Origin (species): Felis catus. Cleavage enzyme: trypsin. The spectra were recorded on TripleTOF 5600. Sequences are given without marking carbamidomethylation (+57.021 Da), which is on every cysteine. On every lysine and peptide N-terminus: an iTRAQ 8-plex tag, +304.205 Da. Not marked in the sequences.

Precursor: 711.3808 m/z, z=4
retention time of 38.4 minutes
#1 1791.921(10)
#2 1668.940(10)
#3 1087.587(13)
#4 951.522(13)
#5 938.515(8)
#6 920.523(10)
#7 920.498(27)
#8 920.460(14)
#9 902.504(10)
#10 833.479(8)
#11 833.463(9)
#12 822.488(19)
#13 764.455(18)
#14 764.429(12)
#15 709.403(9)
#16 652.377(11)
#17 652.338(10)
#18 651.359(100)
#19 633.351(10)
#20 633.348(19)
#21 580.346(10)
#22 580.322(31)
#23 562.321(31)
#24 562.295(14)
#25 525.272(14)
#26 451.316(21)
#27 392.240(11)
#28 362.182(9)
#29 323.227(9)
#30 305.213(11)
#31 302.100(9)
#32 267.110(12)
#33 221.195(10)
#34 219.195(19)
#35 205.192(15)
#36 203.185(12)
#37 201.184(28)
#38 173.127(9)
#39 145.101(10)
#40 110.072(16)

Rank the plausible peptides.
SSTAISSIAADGEFLHELEEK (99%)

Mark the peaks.
* 110.072 = H immonium
* 267.110 = int(HE)
* 302.100 = int(DGE)
* 305.213 = intact tag
* 392.240 = b1+
* 451.316 = y1+
* 562.321 = b3-H2O+
* 580.322 = b3+
* 633.351 = b4-H2O+
* 651.359 = b4+
* 709.403 = y3+
* 764.455 = b5+
* 822.488 = y4+
* 833.463 = b6-H2O+
* 920.498 = b7-H2O+
* 938.515 = b7+
* 951.522 = y5+
* 1087.587 = y17-H2O++
* 1791.921 = y13+

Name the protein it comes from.
Nucleoporin 155 (NUP155, A0ABI7ZY25), residues 1127 to 1147.